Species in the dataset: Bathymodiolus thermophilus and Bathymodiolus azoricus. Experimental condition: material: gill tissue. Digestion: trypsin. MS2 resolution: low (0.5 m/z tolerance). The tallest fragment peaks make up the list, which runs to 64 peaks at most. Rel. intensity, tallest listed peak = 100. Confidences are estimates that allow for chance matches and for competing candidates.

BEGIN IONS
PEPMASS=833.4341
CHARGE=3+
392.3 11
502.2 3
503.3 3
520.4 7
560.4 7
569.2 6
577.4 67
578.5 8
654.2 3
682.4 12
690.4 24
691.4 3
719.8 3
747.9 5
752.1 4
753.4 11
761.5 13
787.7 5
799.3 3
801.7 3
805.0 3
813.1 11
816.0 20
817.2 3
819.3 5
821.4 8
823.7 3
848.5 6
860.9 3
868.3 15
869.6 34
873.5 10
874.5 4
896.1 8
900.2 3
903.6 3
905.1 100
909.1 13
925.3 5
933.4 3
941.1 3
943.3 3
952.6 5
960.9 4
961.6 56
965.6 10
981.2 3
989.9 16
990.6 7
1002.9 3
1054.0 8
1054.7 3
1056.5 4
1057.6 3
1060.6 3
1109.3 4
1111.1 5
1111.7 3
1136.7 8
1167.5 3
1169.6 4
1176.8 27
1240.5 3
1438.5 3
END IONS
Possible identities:
- IIAGDVLADGPSTDLGELALGQNMK, 50%
- ILAGDVLADGPSTDLGELALGQNMK, 50%
These differ only by I and L, which have the same mass.
Precursor neutral mass: 2497.280 Da
Identified fragments (top candidate): 392.3 = y3, 520.4 = y4, 577.4 = y5, 690.4 = y6, 761.5 = y7, 1060.6 = y10, 787.7 = y15^2+, 816.0 = y16^2+, 873.5 = y17^2+, 909.1 = y18^2+, 965.6 = y19^2+, 1136.7 = y23^2+, 569.2 = b6, 682.4 = b7, 753.4 = b8, 868.3 = b9, 813.1 = b17^2+, 869.6 = b18^2+, 905.1 = b19^2+, 961.6 = b20^2+, 989.9 = b21^2+, 1111.1 = b23^2+, 1176.8 = b24^2+, 896.1 = b19-H2O^2+, 578.5 = y5 isotope, 691.4 = y6 isotope